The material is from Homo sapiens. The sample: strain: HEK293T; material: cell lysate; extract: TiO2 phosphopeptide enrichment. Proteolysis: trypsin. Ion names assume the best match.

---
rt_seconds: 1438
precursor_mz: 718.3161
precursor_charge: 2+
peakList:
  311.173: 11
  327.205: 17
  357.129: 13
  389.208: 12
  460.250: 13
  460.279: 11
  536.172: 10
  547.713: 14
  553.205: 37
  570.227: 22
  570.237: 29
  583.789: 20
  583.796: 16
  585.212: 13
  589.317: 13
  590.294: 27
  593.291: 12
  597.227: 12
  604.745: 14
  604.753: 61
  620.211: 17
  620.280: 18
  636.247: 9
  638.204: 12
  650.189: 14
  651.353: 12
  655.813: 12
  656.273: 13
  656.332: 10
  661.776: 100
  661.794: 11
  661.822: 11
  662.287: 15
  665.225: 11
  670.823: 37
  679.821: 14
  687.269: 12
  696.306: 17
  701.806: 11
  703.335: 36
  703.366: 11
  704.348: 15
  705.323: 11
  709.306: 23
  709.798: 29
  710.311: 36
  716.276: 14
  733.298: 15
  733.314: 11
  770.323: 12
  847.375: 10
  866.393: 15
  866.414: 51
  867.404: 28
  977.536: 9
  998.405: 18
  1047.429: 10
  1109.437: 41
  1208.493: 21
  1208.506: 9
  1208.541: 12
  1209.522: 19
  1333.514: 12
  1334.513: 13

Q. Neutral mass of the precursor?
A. Applying (m/z − 1.00728) × 2 yields 1434.618 Da.

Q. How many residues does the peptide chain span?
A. Peptide length = 12 residues.

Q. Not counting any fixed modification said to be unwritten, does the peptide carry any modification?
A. The answer is yes: phosphorylation on Y4.

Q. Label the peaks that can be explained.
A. 389.208 y4+, 460.250 y5+, 703.335 y7+, 866.393 y8+, 1109.437 y9+, 1208.493 y10+, 604.753 y10++, 661.776 y11++, 327.205 b3+, 570.237 b4+, 733.298 b5+, 1047.429 b8+, 553.205 b4-NH3+, 716.276 b5-NH3+, 709.306 precursor-H2O++, 709.798 precursor-NH3++, 620.211 int NVY[Phospho]Y, 650.189 int Y[Phospho]YNE

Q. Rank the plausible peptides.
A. INVY[Phospho]YNEAAGNK (very strong)

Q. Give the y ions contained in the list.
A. y4, y5, y7, y8, y9, y10 and y11.